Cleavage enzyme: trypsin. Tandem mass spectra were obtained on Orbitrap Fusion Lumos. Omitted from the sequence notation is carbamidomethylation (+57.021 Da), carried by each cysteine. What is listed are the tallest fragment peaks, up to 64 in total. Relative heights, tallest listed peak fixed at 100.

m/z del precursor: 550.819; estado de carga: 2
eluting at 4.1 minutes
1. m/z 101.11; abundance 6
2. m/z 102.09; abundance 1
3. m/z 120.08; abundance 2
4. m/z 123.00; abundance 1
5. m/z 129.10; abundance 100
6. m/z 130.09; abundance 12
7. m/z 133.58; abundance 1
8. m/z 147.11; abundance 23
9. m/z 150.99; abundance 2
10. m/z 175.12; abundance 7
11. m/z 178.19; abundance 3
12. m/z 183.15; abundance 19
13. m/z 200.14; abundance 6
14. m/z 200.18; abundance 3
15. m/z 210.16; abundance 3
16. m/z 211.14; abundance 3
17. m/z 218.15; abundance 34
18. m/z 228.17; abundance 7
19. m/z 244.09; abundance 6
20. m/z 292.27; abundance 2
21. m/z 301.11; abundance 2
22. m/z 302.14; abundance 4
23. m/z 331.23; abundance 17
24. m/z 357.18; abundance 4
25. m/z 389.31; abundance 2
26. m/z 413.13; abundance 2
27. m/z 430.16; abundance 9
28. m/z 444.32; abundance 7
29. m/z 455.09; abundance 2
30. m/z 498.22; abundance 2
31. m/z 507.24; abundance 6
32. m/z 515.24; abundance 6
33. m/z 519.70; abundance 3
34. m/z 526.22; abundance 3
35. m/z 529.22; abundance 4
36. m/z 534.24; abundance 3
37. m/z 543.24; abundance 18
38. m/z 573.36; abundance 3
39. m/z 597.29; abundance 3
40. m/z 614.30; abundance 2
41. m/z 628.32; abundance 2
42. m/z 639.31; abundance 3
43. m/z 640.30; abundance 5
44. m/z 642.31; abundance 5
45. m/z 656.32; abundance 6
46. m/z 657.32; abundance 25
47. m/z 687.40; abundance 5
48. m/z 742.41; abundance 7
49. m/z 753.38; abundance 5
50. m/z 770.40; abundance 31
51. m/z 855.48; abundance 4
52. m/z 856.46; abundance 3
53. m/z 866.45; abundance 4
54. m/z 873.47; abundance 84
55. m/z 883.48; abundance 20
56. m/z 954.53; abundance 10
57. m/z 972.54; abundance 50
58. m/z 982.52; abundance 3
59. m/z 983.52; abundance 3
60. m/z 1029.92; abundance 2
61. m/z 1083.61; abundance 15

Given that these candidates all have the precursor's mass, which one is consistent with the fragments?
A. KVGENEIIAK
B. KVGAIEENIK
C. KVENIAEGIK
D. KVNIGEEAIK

Candidate A. Totals of matched b and y ions: 13 for A, 5 for B, 5 for C and 7 for D.

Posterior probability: 99%
Ions assigned: 101.11: a1 | 129.10: y1-H2O | 130.09: y1-NH3 | 147.11: y1 | 200.14: y2-H2O | 200.18: a2 | 210.16: b2-H2O | 211.14: b2-NH3 | 218.15: y2 | 228.17: b2 | 244.09: internal EN | 301.11: internal GEN | 331.23: y3 | 357.18: internal NEI | 430.16: internal GENE | 444.32: y4 | 573.36: y5 | 639.31: b6-H2O | 640.30: b6-NH3 | 657.32: b6 | 687.40: y6 | 742.41: a7 | 753.38: b7-NH3 | 770.40: b7 | 866.45: b8-NH3 | 873.47: y8 | 883.48: b8 | 954.53: b9 | 972.54: y9